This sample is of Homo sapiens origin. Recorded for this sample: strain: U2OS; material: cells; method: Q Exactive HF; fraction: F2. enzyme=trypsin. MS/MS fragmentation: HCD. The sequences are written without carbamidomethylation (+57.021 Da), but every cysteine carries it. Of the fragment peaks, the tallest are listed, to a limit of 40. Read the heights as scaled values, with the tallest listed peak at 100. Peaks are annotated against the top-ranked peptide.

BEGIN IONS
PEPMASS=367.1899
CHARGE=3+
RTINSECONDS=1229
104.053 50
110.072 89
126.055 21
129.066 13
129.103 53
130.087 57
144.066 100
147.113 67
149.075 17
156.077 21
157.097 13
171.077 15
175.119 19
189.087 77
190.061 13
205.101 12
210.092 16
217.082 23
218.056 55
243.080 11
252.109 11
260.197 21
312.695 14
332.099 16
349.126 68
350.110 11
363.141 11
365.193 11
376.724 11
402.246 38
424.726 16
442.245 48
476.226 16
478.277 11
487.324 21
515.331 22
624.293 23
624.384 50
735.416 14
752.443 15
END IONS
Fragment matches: y1 147.113; y2 260.197; y4 487.324; y5 624.384; y5^2+ 312.695; y6 752.443; y6^2+ 376.724; y7^2+ 442.245; b2 217.082; y1-18 129.103; y1-17 130.087; y6-17 735.416; a2 189.087; HN internal 252.109; HNL internal 365.193; HNLI internal 478.277; M immonium 104.053; H immonium 110.072
Proposed peptide: DTMQHNLIK
Posterior probability: 99%
Elemental formula: C46H78N14O15S
Error: -1.2 ppm
Protein: Breast cancer type 1 susceptibility protein (BRCA1, P38398)
Residues: 1398-1406